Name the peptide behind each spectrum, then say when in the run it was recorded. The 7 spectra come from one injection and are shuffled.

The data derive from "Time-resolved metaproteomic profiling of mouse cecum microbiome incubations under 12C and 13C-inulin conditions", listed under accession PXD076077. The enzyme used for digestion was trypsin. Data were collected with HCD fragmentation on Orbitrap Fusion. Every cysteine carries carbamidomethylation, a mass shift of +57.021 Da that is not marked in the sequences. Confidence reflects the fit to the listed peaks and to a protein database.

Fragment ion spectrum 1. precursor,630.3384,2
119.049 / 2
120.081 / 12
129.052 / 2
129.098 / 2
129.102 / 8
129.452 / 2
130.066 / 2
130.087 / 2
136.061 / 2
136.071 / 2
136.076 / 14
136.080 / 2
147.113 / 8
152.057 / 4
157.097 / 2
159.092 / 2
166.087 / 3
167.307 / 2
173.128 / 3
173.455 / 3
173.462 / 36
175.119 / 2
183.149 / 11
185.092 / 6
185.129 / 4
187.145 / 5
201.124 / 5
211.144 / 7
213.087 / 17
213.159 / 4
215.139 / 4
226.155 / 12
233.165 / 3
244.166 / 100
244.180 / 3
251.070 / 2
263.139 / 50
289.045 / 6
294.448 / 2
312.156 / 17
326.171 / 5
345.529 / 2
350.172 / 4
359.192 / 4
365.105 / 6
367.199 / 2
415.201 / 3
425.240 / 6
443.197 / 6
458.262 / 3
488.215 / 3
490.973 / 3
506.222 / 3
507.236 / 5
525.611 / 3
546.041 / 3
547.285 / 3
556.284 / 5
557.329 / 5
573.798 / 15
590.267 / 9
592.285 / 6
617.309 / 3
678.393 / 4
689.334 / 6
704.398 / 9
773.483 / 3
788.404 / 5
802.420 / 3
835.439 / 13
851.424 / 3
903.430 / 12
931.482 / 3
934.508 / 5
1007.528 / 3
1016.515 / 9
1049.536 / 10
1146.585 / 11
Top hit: IPDVMFVVDPK [confident, 99%]
Assigned peaks: 120.08 [immonium F], 129.10 [y1-H2O], 130.09 [y1-NH3], 147.11 [y1], 183.15 [a2], 185.09 [internal PD-CO], 211.14 [b2], 213.09 [internal PD], 226.16 [y2-H2O], 244.17 [y2], 312.16 [internal PDV], 326.17 [b3], 359.19 [y3], 425.24 [b4], 443.20 [internal PDVM], 458.26 [y4], 556.28 [b5], 557.33 [y5], 573.80 [y10^2+], 590.27 [internal PDVMF], 689.33 [internal PDVMFV], 704.40 [y6], 802.42 [b7], 835.44 [y7], 934.51 [y8], 1016.52 [b9], 1049.54 [y9], 1146.59 [y10]
Eluted at 60.8 min

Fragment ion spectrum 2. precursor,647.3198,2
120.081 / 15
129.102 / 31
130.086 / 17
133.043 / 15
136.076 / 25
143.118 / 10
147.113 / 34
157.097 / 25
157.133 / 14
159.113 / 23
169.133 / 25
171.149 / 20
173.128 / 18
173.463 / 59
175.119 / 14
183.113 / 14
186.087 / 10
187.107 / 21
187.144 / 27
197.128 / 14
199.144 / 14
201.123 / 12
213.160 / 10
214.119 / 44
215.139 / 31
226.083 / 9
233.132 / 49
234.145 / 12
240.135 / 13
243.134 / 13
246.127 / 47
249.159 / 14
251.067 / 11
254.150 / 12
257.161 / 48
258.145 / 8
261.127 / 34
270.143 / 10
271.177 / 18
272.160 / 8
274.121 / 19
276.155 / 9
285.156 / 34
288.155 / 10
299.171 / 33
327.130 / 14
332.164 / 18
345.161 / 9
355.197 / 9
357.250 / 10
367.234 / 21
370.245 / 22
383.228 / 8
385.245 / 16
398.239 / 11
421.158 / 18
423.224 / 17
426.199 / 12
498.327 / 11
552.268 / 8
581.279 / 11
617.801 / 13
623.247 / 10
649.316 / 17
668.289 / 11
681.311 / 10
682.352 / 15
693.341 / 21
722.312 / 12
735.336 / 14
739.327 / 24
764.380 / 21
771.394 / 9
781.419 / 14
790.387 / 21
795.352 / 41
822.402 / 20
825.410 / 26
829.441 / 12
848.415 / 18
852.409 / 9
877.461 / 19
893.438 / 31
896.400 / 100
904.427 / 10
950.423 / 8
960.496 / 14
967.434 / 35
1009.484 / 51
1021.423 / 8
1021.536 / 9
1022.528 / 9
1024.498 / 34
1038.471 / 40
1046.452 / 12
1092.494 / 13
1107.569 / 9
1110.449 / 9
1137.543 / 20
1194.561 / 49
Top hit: VGGALTNEEFEK [confident, 99%]
Assigned peaks: 120.08 [immonium F], 129.10 [a2], 130.09 [y1-NH3], 147.11 [y1], 157.10 [b2], 186.09 [internal GGA], 214.12 [b3], 257.16 [a4], 258.15 [y2-H2O], 276.16 [y2], 285.16 [b4], 299.17 [internal GGAL], 370.25 [a5], 398.24 [b5], 423.22 [y3], 552.27 [y4], 681.31 [y5], 795.35 [y6], 896.40 [y7], 1009.48 [y8], 1137.54 [y10], 1194.56 [y11]
Eluted at 26.7 min

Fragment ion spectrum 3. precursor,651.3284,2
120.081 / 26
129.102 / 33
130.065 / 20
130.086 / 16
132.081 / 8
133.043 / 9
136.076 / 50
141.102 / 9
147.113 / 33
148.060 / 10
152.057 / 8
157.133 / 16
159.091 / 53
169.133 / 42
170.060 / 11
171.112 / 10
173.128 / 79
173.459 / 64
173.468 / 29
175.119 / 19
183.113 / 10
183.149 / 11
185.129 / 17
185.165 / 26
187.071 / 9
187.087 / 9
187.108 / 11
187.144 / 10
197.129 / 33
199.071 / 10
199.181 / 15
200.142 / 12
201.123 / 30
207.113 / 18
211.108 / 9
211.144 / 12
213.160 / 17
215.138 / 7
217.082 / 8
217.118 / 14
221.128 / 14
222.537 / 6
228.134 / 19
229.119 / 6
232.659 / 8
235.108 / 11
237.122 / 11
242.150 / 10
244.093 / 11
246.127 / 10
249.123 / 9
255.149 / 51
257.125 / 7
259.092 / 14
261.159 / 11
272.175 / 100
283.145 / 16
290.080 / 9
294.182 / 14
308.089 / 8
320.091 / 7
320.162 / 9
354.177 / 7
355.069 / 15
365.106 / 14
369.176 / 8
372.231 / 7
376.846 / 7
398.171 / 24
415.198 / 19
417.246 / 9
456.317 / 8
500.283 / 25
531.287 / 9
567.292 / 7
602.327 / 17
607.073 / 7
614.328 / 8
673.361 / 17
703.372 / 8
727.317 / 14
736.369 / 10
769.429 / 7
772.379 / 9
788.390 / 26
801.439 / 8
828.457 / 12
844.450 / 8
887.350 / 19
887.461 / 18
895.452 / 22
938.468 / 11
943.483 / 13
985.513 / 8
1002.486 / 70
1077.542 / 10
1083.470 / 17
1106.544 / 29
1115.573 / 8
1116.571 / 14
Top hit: WLDVDAANAQAK [confident, 99%]
Assigned peaks: 129.10 [y1-H2O], 130.09 [y1-NH3], 147.11 [y1], 159.09 [immonium W], 201.12 [y2-NH3], 257.13 [internal AAN], 272.18 [a2], 415.20 [b3], 417.25 [y4], 531.29 [y5], 602.33 [y6], 673.36 [y7], 788.39 [y8], 887.46 [y9], 1002.49 [y10], 1115.57 [y11]
Eluted at 34.1 min

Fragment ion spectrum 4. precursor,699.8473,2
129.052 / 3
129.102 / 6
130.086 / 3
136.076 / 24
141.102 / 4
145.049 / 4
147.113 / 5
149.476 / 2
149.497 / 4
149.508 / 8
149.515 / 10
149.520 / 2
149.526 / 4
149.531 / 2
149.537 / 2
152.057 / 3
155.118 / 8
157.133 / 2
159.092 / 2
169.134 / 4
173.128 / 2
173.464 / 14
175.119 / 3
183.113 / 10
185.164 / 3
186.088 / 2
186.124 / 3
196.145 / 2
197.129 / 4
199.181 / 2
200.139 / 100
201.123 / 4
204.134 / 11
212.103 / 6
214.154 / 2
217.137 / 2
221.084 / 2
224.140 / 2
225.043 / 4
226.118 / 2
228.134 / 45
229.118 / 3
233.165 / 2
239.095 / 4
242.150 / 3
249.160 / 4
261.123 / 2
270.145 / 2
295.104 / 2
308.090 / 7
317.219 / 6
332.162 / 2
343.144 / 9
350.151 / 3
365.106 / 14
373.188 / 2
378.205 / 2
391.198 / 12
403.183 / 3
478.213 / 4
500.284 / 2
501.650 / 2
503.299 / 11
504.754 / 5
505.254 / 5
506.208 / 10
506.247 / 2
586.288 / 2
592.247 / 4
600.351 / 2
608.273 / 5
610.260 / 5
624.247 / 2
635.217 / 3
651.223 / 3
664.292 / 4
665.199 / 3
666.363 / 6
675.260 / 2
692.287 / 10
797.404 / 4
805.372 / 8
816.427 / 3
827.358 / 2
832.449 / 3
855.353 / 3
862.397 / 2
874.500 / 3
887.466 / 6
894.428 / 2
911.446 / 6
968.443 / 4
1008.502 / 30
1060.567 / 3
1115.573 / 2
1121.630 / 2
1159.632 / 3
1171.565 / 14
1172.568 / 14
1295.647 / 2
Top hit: NIYPNMYWIGK [confident, 99%]
Assigned peaks: 129.10 [y1-H2O], 130.09 [y1-NH3], 136.08 [immonium Y], 147.11 [y1], 159.09 [immonium W], 186.12 [y2-H2O], 200.14 [a2], 204.13 [y2], 212.10 [internal PN], 228.13 [b2], 261.12 [internal YP], 317.22 [y3], 343.14 [internal PNM], 350.15 [internal YW], 373.19 [b3-H2O], 391.20 [b3], 503.30 [y4], 504.75 [y8^2+], 505.25 [y8^2+ 13C], 506.21 [internal YPNM], 586.29 [y9^2+], 666.36 [y5], 692.29 [internal PNMYW], 797.40 [y6], 805.37 [internal PNMYWI], 894.43 [y7-NH3], 911.45 [y7], 1008.50 [y8], 1171.57 [y9], 1172.57 [y9 13C]
Eluted at 60.1 min

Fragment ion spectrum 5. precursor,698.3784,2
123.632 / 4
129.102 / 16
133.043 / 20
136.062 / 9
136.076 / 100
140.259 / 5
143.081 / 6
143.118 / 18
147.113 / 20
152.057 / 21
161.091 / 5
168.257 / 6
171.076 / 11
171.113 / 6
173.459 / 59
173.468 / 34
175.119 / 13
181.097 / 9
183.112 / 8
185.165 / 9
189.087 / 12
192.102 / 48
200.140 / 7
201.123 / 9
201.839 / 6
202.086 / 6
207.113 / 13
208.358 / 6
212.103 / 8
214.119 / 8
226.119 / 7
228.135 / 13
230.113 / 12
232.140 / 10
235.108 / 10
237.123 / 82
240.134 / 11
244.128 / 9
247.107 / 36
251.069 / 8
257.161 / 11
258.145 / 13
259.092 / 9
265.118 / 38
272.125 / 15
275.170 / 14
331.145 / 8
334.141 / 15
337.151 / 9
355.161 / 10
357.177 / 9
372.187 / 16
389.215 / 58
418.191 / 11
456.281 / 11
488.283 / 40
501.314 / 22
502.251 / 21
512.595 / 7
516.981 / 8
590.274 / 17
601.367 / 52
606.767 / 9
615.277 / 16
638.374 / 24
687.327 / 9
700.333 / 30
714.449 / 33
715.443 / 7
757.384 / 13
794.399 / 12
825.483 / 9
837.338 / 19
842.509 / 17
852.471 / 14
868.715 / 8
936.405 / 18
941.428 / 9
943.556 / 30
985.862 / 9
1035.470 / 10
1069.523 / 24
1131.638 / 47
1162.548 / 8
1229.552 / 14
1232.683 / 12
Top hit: YTSTTQILVNQK [confident, 99%]
Assigned peaks: 129.10 [y1-H2O], 136.08 [immonium Y], 147.11 [y1], 161.09 [internal TS-CO], 171.08 [internal TS-H2O], 189.09 [internal TS], 212.10 [internal TQ-H2O], 214.12 [internal VN], 230.11 [internal TQ], 237.12 [a2], 247.11 [b2-H2O], 257.16 [y2-H2O], 258.15 [y2-NH3], 265.12 [b2], 275.17 [y2], 334.14 [b3-H2O], 372.19 [y3-NH3], 389.22 [y3], 418.19 [internal STTQ], 456.28 [internal TQIL], 488.28 [y4], 601.37 [y5], 714.45 [y6], 825.48 [y7-NH3], 842.51 [y7], 943.56 [y8], 1131.64 [y10], 1232.68 [y11]
Eluted at 24.4 min

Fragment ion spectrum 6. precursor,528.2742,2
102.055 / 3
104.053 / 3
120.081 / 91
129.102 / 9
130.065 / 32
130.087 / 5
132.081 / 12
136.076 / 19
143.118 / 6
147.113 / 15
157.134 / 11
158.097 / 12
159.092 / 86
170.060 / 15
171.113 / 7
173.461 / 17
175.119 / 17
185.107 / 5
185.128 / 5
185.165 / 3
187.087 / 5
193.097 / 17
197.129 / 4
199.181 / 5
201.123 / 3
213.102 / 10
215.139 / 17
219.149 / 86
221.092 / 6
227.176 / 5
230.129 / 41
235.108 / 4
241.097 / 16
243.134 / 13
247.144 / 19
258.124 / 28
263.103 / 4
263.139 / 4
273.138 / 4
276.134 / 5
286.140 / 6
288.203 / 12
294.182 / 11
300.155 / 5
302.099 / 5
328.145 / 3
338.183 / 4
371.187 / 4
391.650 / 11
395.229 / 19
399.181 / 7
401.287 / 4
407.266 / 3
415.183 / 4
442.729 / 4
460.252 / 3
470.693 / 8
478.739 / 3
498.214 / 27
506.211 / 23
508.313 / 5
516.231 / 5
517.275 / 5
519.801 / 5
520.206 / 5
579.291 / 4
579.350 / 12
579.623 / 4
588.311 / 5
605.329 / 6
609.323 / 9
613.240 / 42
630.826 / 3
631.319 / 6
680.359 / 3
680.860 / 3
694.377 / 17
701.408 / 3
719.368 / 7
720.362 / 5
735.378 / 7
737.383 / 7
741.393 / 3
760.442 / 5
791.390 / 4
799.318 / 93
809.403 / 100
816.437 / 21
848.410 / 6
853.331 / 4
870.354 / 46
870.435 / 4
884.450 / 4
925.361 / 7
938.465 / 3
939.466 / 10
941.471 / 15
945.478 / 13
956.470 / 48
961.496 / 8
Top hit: VFDDAITFK [fairly confident, 95%]
Assigned peaks: 120.08 [immonium F], 129.10 [y1-H2O], 130.09 [y1-NH3], 147.11 [y1], 219.15 [a2], 247.14 [b2], 294.18 [y2], 300.16 [internal DAI], 302.10 [internal DDA], 395.23 [y3], 415.18 [internal DDAI], 478.74 [y8^2+], 508.31 [y4], 579.35 [y5], 694.38 [y6], 791.39 [y7-H2O], 809.40 [y7], 938.47 [y8-H2O], 956.47 [y8]
Probable second peptide in the scan: WAWDCYR/2 at m/z 528.72, with 175.12 [y1], 258.12 [b2], 338.18 [y2], 498.21 [y3], 613.24 [y4], 799.32 [y5], 870.35 [y6]
Eluted at 47.2 min

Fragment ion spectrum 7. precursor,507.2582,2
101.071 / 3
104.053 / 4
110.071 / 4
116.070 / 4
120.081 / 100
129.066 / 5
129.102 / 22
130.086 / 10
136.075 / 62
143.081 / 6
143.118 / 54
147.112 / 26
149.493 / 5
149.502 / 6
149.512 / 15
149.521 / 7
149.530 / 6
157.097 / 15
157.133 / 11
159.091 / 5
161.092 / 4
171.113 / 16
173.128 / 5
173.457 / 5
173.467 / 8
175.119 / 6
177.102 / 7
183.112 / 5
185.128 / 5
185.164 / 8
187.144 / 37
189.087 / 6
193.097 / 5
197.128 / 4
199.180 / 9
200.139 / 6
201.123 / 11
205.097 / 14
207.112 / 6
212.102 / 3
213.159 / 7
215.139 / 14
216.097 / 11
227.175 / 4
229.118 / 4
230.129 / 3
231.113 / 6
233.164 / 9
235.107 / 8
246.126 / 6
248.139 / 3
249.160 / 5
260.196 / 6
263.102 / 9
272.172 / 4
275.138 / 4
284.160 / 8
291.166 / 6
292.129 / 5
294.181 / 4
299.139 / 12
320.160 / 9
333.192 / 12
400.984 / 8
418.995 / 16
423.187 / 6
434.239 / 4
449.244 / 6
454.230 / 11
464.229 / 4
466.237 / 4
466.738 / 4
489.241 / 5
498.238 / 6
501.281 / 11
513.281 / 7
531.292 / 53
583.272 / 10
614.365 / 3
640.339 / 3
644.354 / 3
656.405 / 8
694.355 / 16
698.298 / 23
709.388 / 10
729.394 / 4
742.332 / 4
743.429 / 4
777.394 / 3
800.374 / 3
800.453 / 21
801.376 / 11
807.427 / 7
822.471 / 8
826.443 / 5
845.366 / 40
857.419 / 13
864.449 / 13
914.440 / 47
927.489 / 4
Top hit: VGYYPTWK [confident, 99%]
Assigned peaks: 129.10 [a2], 130.09 [y1-NH3], 136.08 [immonium Y], 147.11 [y1], 157.10 [b2], 159.09 [immonium W], 320.16 [b3], 333.19 [y2], 434.24 [y3], 513.28 [y4-H2O], 531.29 [y4], 694.36 [y5], 857.42 [y6], 914.44 [y7]
Eluted at 36.3 min